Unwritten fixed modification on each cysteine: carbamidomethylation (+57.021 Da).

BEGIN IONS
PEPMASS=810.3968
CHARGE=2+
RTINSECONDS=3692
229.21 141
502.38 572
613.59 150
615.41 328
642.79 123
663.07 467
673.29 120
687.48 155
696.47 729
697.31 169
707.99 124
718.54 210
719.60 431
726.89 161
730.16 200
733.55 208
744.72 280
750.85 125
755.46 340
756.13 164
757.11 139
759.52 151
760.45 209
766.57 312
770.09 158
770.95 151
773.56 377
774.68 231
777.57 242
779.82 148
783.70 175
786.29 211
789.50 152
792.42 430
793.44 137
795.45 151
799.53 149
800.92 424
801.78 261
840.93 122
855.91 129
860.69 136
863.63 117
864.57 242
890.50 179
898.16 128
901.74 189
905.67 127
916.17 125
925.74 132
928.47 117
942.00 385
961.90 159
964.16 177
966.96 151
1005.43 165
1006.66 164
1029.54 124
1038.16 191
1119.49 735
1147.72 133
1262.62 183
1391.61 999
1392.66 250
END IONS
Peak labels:
ion	m/z
y2	229.21
y6 or b6	615.41
b13++	696.47
y7	730.16
p-H2O++	800.92
b8	890.50
y9 or b9	1005.43
b12	1262.62
b13	1391.61
b13 iso1	1392.66
Peptide: HHGLAVFQDEGAEPL
Estimated confidence: fairly high
Mods: none
Explained intensity: 24%
Bond coverage: 3 of 14
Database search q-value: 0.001
Residues the ladder does not order: H1-Q8, D9-A12, P14-L15

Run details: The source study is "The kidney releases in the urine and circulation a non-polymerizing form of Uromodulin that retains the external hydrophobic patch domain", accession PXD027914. Derived from Homo sapiens. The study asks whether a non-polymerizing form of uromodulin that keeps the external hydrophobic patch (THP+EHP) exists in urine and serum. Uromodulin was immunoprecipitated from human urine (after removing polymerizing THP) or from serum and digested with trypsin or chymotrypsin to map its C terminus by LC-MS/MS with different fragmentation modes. Recorded for this sample: method: Orbitrap Fusion Lumos, chymotrypsin digest, CID. The protease here was chymotrypsin. Dissociation method: CID. The fragment scans are low resolution (about ±0.5 m/z).